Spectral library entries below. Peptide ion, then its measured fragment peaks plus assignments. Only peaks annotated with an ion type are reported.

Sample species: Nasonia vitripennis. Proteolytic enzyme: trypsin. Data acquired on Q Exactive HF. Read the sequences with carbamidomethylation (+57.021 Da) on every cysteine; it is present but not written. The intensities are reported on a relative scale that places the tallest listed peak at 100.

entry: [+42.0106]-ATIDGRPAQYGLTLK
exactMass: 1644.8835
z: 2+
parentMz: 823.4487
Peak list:
peak 129.102 I=66 = y1-H2O+
peak 130.086 I=52 = y1-NH3+
peak 136.075 I=20 = imm. Y
peak 147.112 I=96 = y1+
peak 187.143 I=16 = internal-TI-CO
peak 215.102 I=34 = b2+
peak 215.138 I=8 = internal-TI
peak 242.185 I=17 = y2-H2O+
peak 260.196 I=80 = y2+
peak 300.190 I=6 = a3+
peak 310.174 I=26 = b3-H2O+
peak 328.184 I=12 = b3+
peak 330.166 I=15 = internal-TID
peak 361.243 I=69 = y3+
peak 474.327 I=7 = y4+
peak 531.345 I=25 = y5+
peak 586.788 I=20 = b11++
peak 602.344 I=100 = y11++
peak 656.331 I=58 = b6+
peak 684.850 I=7 = b13-H2O++
peak 693.850 I=16 = b13++
peak 694.414 I=14 = y6+
peak 814.444 I=49 = precursor-H2O++
peak 814.939 I=54 = precursor-NH3++
peak 952.485 I=60 = b9+
peak 990.559 I=46 = y9+
peak 1087.548 I=14 = a10+
peak 1115.542 I=36 = b10+
peak 1172.568 I=80 = b11+
peak 1257.662 I=40 = a12+
peak 1285.650 I=62 = b12+
peak 1301.682 I=11 = y12-NH3+
peak 1318.708 I=26 = y12+
peak 1358.696 I=29 = a13+
peak 1368.689 I=29 = b13-H2O+
peak 1369.673 I=25 = b13-NH3+
peak 1386.698 I=74 = b13+
peak 1499.782 I=43 = b14+
Assignment confidence: firm

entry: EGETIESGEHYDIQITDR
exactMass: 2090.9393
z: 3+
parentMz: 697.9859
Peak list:
peak 169.061 I=19 = b2-H2O+
peak 175.119 I=50 = y1+
peak 187.071 I=16 = b2+
peak 298.104 I=18 = b3-H2O+
peak 391.195 I=15 = y3+
peak 399.150 I=44 = b4-H2O+
peak 504.279 I=19 = y4+
peak 580.789 I=20 = y9++
peak 632.338 I=23 = y5+
peak 673.821 I=17 = y11++
peak 717.336 I=64 = y12++
peak 745.421 I=22 = y6+
peak 772.850 I=63 = y13-H2O++
peak 781.858 I=100 = y13++
peak 838.400 I=40 = y14++
peak 860.447 I=35 = y7+
peak 888.920 I=28 = y15++
peak 1023.510 I=40 = y8+
peak 1160.567 I=16 = y9+
Assignment confidence: firm

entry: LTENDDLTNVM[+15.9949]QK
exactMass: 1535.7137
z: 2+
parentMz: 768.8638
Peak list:
peak 129.102 I=73 = y1-H2O+
peak 130.086 I=25 = y1-NH3+
peak 147.113 I=49 = y1+
peak 187.144 I=100 = a2+
peak 197.129 I=60 = b2-H2O+
peak 215.139 I=34 = b2+
peak 275.170 I=18 = y2+
peak 326.174 I=17 = b3-H2O+
peak 422.206 I=72 = y3+
peak 635.316 I=61 = y5+
peak 736.360 I=83 = y6+
peak 849.454 I=23 = y7+
peak 964.476 I=22 = y8+
peak 1079.501 I=23 = y9+
peak 1193.547 I=29 = y10+
Assignment confidence: firm